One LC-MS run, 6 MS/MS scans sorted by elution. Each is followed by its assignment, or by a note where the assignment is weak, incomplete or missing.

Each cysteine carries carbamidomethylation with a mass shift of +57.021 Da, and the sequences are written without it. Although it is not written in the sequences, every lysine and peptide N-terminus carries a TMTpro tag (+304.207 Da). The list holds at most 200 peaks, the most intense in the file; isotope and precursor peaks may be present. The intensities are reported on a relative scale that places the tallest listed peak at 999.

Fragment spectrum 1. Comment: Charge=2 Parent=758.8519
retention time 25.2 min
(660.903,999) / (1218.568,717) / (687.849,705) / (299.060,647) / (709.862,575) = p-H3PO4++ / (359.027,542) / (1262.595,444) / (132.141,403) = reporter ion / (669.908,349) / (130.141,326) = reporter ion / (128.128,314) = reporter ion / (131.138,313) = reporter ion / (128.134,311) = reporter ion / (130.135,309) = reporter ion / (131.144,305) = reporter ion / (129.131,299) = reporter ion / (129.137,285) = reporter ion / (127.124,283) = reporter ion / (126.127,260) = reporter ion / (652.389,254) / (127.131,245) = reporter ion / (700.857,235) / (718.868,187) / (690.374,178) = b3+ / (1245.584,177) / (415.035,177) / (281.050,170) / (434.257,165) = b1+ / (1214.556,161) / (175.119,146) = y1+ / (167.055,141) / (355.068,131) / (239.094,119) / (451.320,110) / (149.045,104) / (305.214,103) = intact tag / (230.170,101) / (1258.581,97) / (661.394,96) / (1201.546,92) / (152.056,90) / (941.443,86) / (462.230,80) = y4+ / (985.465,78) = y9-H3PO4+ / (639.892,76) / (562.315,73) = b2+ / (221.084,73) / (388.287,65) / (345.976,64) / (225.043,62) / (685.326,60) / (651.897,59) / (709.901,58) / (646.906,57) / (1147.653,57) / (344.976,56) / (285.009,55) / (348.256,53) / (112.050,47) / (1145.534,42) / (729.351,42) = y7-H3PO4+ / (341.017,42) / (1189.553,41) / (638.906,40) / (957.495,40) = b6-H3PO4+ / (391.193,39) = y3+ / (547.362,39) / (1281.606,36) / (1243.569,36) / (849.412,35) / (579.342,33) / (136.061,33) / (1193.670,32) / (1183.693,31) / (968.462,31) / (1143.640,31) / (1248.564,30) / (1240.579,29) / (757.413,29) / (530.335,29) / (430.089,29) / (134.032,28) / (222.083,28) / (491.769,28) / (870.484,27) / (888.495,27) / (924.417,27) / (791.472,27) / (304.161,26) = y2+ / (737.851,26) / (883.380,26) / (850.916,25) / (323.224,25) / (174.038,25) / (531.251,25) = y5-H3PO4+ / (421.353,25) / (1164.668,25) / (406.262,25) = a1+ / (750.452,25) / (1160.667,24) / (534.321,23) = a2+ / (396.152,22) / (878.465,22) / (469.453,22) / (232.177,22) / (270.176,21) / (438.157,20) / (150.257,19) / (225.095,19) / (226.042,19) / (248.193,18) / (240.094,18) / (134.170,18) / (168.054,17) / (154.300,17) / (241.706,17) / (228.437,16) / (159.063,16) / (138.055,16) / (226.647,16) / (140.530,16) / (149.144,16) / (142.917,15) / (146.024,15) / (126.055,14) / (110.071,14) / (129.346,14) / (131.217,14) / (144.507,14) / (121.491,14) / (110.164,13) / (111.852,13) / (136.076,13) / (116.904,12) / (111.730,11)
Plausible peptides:
- EQQPTS[+79.9663]ASER (prob. 0.70)
- EQQPT[+79.9663]SASER (prob. 0.20)

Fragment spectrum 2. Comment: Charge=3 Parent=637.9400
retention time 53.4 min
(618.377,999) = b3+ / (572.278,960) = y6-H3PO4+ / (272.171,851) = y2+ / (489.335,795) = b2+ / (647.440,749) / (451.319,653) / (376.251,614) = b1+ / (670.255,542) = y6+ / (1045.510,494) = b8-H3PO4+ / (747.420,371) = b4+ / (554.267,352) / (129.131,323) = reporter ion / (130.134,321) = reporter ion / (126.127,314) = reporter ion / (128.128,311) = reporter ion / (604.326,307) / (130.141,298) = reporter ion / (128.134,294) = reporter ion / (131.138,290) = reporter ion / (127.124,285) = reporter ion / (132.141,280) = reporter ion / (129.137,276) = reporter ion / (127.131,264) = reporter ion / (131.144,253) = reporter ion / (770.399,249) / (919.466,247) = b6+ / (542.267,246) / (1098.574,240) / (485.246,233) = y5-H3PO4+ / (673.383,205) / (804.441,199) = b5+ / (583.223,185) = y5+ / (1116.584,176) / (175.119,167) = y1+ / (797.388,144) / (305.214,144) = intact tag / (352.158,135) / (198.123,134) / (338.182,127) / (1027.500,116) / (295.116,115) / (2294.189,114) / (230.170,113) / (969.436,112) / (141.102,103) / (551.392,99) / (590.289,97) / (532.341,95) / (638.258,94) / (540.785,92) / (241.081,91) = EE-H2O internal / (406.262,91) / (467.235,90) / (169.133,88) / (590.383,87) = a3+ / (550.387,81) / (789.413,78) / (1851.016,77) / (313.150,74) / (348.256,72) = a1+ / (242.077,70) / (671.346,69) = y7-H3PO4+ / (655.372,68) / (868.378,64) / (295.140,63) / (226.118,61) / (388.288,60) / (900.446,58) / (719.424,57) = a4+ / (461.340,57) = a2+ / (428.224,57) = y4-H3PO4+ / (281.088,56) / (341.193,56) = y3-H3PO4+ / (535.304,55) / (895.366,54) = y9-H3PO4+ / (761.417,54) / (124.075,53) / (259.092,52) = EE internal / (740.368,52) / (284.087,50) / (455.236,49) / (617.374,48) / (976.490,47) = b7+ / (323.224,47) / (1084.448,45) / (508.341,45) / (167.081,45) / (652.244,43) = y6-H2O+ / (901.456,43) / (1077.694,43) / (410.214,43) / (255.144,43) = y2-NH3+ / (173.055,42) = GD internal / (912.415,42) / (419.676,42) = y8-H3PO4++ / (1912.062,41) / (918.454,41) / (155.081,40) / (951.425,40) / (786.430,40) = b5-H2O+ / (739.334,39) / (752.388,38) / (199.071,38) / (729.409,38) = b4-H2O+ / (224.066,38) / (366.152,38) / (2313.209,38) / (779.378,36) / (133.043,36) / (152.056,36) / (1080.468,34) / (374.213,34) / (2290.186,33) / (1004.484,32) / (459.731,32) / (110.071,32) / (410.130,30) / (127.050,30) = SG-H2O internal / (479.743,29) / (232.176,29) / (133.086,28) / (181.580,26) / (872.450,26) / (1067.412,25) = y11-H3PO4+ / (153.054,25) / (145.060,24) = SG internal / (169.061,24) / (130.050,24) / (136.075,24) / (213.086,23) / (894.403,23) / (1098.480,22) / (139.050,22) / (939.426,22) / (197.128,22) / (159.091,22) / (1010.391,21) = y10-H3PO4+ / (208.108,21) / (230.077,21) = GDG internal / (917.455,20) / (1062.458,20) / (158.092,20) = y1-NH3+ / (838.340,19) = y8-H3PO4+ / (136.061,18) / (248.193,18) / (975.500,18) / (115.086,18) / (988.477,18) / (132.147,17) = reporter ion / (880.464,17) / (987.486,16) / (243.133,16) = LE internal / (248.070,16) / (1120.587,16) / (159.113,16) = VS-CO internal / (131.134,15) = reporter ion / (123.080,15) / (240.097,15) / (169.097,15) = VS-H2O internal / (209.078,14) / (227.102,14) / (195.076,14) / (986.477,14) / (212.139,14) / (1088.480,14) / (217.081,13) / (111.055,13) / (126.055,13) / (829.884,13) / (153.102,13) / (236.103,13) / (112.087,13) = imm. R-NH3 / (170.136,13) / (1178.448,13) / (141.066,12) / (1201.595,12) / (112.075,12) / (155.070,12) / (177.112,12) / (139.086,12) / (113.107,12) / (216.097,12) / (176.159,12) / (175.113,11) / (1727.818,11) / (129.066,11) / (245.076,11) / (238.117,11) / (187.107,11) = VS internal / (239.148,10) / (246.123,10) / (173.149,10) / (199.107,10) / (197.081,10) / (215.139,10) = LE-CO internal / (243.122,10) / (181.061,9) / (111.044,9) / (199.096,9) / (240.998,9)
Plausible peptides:
- ALEEGDGS[+79.9663]VSGSS[+79.9663]PR (prob. 0.98)

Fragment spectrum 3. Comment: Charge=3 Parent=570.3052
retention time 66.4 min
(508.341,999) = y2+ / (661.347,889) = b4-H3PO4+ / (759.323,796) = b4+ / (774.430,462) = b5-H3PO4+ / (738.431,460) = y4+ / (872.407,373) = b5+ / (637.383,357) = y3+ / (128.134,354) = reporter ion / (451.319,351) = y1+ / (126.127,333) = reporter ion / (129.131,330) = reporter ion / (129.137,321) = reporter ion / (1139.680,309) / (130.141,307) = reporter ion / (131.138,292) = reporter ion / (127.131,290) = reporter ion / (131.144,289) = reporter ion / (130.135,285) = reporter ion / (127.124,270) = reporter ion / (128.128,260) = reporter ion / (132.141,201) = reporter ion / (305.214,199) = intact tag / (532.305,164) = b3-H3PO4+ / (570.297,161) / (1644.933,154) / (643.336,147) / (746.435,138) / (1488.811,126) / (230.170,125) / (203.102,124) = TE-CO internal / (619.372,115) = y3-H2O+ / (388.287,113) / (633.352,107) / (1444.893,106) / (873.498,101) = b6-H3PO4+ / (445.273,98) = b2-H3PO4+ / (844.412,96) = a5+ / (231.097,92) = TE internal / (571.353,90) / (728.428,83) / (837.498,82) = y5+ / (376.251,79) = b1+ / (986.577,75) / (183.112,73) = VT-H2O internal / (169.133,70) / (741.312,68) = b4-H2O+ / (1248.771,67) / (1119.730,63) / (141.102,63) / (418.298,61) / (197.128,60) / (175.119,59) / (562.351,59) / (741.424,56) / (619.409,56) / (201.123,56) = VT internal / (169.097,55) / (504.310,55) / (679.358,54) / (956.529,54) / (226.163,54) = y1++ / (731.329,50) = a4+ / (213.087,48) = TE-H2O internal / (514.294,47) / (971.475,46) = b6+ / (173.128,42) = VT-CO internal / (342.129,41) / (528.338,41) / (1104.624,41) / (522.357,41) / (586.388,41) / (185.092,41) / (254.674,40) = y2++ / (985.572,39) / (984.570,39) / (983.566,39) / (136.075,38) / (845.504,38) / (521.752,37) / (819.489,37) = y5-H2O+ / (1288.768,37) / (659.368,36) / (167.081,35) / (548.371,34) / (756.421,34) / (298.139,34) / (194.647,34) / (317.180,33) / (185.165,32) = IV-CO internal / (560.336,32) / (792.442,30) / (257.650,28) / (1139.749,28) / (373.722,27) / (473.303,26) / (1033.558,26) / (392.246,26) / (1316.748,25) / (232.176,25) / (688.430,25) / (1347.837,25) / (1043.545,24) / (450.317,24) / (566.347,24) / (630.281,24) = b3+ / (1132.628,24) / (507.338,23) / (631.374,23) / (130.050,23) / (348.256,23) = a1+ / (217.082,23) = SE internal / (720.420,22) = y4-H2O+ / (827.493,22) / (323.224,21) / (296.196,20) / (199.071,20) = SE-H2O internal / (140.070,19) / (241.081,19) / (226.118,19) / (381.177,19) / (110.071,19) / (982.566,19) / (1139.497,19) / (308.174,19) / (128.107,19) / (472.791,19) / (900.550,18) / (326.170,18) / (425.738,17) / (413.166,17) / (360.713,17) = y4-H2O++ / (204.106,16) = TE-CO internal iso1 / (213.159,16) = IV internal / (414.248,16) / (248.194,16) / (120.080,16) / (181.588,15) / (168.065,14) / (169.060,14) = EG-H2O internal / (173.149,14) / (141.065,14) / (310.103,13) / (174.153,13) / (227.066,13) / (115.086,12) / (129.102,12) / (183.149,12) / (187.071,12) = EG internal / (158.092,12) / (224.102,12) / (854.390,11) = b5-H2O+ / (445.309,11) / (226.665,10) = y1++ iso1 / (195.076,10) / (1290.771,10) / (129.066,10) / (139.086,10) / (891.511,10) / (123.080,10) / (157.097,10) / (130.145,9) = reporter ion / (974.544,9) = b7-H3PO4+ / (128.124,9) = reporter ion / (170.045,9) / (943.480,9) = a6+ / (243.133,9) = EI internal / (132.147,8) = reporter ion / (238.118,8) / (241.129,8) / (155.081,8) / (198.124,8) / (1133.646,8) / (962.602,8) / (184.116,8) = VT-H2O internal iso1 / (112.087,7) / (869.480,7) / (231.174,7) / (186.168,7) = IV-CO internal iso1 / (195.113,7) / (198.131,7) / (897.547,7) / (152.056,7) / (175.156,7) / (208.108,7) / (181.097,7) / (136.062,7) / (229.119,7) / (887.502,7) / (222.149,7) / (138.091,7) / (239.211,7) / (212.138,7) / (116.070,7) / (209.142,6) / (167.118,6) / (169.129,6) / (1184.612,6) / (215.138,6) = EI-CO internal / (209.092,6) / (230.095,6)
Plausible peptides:
- AS[+79.9663]SEIVTEGK (prob. 0.90)
- ASS[+79.9663]EIVTEGK (prob. 0.10)

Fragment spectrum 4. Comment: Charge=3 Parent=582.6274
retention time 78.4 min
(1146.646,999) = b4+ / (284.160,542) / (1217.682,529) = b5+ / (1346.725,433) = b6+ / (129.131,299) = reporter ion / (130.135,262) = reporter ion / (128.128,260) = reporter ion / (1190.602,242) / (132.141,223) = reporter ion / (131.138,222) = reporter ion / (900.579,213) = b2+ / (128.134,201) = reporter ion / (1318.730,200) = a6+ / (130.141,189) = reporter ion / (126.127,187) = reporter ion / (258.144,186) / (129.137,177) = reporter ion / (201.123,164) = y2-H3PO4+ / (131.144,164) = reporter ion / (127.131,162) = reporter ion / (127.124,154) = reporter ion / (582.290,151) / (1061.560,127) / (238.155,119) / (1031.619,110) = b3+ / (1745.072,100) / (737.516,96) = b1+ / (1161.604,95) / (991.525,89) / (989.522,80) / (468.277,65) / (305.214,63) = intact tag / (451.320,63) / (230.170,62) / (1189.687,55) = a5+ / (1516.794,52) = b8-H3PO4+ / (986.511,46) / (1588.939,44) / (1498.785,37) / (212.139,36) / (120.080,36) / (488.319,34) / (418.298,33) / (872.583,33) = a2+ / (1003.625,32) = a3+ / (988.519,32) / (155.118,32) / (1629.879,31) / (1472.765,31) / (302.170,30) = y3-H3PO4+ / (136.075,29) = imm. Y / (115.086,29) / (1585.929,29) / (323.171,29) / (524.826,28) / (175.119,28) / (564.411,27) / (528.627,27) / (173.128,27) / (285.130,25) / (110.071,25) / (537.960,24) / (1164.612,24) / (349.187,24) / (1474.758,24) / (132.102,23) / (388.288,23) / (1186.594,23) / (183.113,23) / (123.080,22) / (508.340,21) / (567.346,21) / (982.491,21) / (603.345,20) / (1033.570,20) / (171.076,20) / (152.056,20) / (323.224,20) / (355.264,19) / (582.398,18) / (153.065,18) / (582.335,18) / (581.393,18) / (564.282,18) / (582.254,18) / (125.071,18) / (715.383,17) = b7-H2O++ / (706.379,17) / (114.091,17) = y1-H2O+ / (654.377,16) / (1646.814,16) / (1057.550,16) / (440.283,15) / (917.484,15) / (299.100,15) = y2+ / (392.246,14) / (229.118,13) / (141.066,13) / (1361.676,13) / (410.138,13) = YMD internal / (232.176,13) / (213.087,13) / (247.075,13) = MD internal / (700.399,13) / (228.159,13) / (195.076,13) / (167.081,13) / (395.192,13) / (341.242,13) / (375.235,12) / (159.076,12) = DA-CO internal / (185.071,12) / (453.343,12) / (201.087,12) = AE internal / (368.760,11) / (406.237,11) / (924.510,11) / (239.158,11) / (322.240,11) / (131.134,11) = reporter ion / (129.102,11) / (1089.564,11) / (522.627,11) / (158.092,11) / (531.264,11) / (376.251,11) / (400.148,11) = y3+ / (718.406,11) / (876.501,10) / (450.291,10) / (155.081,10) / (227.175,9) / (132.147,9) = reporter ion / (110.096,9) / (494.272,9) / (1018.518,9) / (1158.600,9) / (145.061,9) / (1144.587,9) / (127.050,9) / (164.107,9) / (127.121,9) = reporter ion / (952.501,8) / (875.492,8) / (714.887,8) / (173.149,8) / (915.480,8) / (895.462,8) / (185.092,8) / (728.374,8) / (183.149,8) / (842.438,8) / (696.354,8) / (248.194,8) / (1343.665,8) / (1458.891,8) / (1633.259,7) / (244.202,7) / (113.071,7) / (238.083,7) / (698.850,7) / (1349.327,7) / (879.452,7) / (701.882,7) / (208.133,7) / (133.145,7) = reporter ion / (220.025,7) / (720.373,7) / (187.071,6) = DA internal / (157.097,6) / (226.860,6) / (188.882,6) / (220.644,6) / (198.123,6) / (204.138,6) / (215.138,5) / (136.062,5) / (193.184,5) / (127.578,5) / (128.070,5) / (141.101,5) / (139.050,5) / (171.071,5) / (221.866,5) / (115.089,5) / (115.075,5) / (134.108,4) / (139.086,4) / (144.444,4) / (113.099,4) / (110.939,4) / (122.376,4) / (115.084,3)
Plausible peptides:
- KYMDAETS[+79.9663]L (prob. 0.95)

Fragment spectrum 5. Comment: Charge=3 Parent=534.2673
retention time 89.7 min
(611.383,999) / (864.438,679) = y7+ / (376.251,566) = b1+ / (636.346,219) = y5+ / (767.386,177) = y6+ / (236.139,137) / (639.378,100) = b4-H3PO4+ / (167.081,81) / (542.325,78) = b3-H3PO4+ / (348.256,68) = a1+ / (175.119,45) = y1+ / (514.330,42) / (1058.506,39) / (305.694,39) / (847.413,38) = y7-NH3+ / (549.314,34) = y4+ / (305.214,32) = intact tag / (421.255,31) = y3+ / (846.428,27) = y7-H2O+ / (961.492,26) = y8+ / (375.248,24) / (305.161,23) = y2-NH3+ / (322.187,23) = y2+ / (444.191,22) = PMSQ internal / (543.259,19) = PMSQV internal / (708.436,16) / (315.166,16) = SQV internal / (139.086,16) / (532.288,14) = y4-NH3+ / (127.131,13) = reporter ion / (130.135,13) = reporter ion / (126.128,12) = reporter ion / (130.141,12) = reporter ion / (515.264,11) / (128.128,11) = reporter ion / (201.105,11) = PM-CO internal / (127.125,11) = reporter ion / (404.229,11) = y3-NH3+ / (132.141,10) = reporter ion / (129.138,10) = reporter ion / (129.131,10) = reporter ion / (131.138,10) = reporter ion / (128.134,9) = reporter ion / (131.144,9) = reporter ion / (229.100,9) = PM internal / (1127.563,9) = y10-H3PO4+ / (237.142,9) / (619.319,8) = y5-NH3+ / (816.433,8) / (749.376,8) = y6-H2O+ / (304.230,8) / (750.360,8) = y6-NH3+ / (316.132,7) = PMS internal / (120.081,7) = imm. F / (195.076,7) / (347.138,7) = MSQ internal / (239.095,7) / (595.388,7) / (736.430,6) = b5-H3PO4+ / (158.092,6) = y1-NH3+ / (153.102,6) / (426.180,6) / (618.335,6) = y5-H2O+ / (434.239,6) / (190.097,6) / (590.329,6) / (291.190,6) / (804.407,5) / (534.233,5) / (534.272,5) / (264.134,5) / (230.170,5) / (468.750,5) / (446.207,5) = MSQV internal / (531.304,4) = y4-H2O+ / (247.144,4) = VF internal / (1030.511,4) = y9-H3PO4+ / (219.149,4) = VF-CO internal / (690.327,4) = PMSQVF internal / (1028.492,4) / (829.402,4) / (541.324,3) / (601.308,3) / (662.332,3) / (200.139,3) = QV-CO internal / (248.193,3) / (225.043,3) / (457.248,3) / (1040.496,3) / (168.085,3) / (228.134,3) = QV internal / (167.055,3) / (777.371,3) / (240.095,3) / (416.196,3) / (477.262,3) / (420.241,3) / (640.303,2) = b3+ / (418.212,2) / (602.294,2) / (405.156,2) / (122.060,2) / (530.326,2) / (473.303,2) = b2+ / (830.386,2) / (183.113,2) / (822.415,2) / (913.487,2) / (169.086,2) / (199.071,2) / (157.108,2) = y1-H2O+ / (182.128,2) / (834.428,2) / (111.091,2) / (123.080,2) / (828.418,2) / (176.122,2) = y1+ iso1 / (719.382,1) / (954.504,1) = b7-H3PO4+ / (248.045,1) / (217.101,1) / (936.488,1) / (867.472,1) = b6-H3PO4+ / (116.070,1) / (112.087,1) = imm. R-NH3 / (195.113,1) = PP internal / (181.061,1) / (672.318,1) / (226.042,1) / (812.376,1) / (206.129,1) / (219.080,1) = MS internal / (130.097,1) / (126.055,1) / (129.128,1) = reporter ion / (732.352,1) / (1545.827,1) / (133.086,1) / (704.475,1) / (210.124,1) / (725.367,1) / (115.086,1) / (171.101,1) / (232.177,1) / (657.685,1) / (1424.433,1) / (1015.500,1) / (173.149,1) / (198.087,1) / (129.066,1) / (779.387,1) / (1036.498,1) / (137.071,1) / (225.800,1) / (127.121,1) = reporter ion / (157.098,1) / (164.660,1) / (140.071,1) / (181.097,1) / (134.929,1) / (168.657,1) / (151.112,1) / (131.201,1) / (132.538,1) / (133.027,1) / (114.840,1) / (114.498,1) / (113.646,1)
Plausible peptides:
- APS[+79.9663]PPMSQVFR (prob. 0.99)

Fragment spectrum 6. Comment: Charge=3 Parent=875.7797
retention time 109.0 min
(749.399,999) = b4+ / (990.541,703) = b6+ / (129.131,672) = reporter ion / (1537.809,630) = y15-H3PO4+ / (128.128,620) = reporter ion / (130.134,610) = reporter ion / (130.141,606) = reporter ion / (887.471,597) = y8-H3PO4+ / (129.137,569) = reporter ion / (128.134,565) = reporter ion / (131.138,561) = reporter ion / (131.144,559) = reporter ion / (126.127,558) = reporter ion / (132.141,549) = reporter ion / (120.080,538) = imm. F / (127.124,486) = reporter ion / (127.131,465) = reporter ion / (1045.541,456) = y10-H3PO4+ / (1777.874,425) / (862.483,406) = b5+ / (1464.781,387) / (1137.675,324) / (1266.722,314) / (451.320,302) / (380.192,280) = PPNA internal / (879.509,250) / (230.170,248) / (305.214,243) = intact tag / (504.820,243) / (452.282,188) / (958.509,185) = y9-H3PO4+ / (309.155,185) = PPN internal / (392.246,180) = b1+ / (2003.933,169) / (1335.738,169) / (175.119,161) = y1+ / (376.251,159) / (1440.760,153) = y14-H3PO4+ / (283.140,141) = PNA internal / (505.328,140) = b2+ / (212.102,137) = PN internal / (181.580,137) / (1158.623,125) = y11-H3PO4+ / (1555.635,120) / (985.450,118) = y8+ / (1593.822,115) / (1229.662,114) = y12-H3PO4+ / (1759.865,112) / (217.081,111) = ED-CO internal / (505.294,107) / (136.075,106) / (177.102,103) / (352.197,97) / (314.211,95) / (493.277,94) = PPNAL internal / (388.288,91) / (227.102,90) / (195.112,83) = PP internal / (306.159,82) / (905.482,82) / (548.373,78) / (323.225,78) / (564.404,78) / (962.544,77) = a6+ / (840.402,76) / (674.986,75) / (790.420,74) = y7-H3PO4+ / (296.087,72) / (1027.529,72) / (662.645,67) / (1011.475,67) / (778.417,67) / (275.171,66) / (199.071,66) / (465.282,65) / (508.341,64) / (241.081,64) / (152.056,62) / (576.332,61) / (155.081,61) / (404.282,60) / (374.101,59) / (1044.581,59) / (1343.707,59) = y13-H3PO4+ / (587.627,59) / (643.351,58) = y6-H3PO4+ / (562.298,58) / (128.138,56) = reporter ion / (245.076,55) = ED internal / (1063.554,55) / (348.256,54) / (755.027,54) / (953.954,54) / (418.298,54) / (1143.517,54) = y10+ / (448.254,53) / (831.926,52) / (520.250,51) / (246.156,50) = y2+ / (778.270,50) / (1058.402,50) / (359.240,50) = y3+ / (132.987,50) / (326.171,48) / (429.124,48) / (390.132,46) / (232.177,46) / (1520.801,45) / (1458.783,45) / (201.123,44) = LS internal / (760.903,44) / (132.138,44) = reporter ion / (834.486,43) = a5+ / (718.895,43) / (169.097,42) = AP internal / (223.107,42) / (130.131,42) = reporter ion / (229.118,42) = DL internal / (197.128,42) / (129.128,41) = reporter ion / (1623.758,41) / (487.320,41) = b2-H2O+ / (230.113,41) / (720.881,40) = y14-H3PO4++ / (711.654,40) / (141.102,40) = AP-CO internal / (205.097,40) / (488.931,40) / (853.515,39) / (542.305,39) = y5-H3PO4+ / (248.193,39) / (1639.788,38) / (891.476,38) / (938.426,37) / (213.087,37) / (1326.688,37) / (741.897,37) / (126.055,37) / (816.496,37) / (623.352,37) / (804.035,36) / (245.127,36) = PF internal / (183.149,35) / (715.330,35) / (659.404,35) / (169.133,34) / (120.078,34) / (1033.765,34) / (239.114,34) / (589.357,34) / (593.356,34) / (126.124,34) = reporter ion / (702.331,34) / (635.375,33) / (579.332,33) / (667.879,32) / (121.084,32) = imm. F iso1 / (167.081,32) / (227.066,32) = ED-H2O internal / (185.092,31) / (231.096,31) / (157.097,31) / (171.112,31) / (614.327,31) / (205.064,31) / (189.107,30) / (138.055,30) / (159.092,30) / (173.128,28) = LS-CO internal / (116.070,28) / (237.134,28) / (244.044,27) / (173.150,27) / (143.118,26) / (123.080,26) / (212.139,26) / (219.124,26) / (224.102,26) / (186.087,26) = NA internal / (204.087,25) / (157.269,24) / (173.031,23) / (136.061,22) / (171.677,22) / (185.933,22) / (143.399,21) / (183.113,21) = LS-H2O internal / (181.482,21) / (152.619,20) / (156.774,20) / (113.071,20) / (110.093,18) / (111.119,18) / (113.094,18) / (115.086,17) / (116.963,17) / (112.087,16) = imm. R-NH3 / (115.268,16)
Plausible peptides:
- SIEDLQPPNALSAPFTNS[+79.9663]LAR (prob. 0.70)
- SIEDLQPPNALSAPFT[+79.9663]NSLAR (prob. 0.30)

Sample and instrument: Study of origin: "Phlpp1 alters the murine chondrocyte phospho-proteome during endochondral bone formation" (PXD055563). The sample was sourced from Mus musculus. Peptides were generated by digestion with trypsin. MS used: Orbitrap Fusion Lumos.